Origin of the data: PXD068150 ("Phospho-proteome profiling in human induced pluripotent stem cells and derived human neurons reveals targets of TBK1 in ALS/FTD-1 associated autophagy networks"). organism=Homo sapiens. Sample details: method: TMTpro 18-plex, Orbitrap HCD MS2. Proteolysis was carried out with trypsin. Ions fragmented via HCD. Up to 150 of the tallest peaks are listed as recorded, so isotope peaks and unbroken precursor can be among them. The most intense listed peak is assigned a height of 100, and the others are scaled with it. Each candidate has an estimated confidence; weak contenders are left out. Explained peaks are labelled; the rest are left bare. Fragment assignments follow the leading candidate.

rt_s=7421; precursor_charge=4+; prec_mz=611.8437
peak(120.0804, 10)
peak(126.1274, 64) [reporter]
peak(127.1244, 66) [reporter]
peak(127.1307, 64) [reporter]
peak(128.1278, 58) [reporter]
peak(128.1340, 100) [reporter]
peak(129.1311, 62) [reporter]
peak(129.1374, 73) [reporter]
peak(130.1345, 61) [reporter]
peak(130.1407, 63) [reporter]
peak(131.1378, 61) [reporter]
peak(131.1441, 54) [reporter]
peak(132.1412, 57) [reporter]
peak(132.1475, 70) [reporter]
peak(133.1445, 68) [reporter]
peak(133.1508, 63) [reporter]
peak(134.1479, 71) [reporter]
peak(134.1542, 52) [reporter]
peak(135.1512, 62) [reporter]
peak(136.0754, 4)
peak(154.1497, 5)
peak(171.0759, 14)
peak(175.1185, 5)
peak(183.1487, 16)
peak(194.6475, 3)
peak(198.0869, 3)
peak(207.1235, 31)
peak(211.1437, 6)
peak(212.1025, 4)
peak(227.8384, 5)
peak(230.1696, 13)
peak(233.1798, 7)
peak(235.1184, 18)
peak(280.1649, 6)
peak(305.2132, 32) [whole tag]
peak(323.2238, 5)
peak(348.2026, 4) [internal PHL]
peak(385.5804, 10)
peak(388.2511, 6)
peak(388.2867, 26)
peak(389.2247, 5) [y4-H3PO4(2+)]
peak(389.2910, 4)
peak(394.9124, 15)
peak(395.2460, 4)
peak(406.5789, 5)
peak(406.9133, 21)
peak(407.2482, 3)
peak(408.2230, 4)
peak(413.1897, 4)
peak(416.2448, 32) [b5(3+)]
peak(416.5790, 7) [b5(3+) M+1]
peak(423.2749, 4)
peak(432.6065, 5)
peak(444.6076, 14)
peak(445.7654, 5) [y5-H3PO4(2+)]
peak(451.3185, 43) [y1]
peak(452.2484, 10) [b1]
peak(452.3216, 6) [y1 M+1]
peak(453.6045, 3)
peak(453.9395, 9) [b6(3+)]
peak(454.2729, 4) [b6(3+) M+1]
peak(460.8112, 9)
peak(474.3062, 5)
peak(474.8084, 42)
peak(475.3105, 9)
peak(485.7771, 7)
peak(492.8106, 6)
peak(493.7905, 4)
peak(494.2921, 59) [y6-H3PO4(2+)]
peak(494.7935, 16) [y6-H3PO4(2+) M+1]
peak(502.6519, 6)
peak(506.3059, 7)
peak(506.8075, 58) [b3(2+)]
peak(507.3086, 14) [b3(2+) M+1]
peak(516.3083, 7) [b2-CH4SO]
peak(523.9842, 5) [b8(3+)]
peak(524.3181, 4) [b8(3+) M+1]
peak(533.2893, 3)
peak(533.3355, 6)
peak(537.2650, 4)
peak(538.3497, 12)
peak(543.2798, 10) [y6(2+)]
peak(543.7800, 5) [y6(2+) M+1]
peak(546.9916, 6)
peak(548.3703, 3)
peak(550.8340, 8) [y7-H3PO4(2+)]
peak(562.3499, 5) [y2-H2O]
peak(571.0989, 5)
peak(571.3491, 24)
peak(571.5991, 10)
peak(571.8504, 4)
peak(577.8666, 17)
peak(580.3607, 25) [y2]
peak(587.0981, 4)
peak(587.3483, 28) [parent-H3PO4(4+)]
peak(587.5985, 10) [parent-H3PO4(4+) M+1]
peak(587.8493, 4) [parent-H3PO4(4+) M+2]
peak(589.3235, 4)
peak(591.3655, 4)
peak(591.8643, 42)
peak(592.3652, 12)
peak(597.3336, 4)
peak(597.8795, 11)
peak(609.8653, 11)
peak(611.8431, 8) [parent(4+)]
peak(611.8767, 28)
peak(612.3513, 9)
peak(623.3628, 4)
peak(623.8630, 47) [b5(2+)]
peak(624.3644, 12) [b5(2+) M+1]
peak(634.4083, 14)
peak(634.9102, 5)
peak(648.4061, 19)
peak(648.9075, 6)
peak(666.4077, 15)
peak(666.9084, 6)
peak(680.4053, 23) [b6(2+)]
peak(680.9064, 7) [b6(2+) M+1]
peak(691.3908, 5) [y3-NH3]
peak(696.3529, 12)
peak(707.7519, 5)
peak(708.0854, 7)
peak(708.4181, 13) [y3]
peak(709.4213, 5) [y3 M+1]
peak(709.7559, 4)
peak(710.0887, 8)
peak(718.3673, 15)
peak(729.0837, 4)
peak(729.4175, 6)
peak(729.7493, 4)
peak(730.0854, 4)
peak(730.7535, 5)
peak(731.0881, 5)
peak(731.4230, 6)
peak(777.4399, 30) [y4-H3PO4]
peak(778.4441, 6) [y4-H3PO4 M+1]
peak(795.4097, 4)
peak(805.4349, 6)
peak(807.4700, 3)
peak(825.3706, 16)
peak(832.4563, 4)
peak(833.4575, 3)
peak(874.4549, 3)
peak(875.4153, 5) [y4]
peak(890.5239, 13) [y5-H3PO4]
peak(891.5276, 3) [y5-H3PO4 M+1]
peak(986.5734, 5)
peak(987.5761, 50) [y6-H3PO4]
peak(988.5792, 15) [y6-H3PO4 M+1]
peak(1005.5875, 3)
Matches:
1) (+304.21)-M(+15.99)QK(+304.21)PHLPLS(+79.97)QEK(+304.21) (confidence 99%)
Monoisotopic mass: 2443.3480 Da | Precursor mass error: -0.9 ppm | Explained intensity: 69% | Cleavages seen: 8 of 11 | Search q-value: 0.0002 | Species: Homo sapiens